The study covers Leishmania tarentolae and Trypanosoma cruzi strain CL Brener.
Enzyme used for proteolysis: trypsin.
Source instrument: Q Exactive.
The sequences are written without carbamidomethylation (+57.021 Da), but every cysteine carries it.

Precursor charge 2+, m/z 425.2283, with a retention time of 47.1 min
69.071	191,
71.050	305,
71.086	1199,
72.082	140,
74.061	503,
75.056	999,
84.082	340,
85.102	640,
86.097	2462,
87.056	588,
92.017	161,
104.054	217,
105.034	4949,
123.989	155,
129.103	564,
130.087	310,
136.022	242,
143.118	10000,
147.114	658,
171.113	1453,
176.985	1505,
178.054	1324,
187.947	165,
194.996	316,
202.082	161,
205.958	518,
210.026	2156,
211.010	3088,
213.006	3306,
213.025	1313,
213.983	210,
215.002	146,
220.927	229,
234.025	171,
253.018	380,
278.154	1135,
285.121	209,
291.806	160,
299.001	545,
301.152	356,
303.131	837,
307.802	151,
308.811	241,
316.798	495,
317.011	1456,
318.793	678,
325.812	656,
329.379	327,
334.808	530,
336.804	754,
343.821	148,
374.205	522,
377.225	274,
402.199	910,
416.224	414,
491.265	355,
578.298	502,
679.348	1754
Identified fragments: 72.082: imm V; 74.061: imm T; 84.082: imm K-NH3; 86.097: imm L/I; 87.056: imm N; 104.054: imm M; 129.103: y1-H2O+; 130.087: y1-NH3+; 143.118: a2+; 147.114: y1+; 171.113: b2+; 278.154: y2+; 285.121: internal TSN-H2O; 301.152: internal SNV; 303.131: internal TSN; 377.225: y3+; 402.199: internal TSNV; 416.224: precursor-H2O++; 491.265: y4+; 578.298: y5+; 679.348: y6+
Ranked matches: {"GITSNVMK": "99%"}
Mods: none
Monoisotopic mass: 848.4426 Da
Explained intensity: 44%
Bond coverage: 6 of 7